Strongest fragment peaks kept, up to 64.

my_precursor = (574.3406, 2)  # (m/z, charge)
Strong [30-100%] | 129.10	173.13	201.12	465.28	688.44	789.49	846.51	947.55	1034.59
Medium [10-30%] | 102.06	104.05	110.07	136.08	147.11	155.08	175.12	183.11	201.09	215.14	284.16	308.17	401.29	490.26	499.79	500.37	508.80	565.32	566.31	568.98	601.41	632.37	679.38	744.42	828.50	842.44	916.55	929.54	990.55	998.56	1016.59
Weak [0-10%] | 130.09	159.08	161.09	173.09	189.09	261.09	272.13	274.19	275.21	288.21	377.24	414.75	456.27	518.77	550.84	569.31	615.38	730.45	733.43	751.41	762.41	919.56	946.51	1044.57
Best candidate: ISTGTSTVLIR (very high, 99%)
PTMs: none | Formula: C49H90N14O17 | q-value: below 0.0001 | From protein: RNA polymerase sigma factor 54 interaction domain protein (DEACI_0392, A0A8S0Y1P5) | Protein's organism: Acididesulfobacillus acetoxydans | Order taken from the database: none
Marked peaks: y1 (175.12) | y2 (288.21) | y3 (401.29) | y4 (500.37) | y5 (601.41) | y6 (688.44) | y7 (789.49) | y8 (846.51) | y9 (947.55) | y10 (1034.59) | b2 (201.12) | y8-H2O (828.50) | y8-H2O 2+ (414.75) | y9-H2O (929.54) | y9-H2O 2+ (465.28) | y10-H2O (1016.59) | y10-H2O 2+ (508.80) | b2-H2O (183.11) | b3-H2O (284.16) | a2 (173.13) | int(TG) (159.08) | int(ST-CO) (161.09) | int(ST) (189.09)

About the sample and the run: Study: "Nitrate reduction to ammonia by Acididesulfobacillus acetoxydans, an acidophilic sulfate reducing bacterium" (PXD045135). The origin of the sample is Acididesulfobacillus acetoxydans. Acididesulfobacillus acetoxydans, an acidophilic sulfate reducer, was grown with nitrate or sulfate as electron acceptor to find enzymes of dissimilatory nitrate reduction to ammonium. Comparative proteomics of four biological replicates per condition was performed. The enzyme used for digestion was trypsin. Instrument and fragmentation method: Orbitrap Exploris 480, HCD.